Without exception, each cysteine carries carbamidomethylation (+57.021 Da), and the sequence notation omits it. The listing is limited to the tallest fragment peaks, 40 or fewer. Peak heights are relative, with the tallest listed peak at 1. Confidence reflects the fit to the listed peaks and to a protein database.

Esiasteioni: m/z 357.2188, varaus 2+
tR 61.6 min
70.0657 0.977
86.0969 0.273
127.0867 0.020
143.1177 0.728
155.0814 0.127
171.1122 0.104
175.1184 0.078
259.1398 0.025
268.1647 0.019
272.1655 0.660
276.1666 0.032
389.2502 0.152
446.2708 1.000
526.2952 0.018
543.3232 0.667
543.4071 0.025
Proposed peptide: GLPGLTR
P(correct): 99%
Formula: C31H56N10O9 | Calculated mass: 712.4232 Da | Share of listed intensity explained: 99% | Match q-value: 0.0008 | Observed mass: 712.423 Da
Annotated peaks:
m/z 70.0657: immonium P
m/z 86.0969: immonium L/I
m/z 127.0867: internal PG-CO
m/z 143.1177: a2+
m/z 155.0814: internal PG
m/z 171.1122: b2+
m/z 175.1184: y1+
m/z 259.1398: y2-NH3+
m/z 268.1647: b3+
m/z 272.1655: y5++
m/z 276.1666: y2+
m/z 389.2502: y3+
m/z 446.2708: y4+
m/z 526.2952: y5-NH3+
m/z 543.3232: y5+

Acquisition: Proteolytic enzyme: trypsin. Spectra from Q Exactive Plus.